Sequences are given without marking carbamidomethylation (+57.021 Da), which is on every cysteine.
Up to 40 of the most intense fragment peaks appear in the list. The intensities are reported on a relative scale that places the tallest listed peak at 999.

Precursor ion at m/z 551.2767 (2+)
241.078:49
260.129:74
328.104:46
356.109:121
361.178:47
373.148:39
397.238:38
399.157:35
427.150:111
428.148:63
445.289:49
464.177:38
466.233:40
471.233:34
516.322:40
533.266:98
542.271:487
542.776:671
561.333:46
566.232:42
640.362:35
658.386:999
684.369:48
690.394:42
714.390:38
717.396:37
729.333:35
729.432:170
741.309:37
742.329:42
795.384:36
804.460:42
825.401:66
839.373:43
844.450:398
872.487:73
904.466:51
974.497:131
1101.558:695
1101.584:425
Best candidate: QEDAPSLVSR
Confidence: very likely
Other candidates: n/a
Modifications: none; Theoretical neutral mass: 1100.5462 Da; Share of listed intensity explained: 67%; Measured neutral mass: 1100.539 Da; Residues whose order the peaks leave open: Q1-E2, S6-R10
Assigned peaks:
241.078  b2-NH3
356.109  b3-NH3
427.150  b4-NH3
542.271  precursor-H2O²⁺
542.776  precursor-NH3²⁺
561.333  y5
658.386  y6
729.432  y7
844.450  y8
1101.558  precursor

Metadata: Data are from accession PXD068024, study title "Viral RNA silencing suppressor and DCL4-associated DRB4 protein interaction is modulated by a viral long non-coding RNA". The biological source of the sample is Nicotiana benthamiana. Experimental condition: material: leaf; treatment: TurboID-EYFP-p14 (bait); extract: streptavidin enrichment of biotinylated proteins; dose: 200 µM biotin; time: 40 h post-infiltration plus 6 h biotin; method: timsTOF Pro 2, DDA. Cleavage enzyme: trypsin.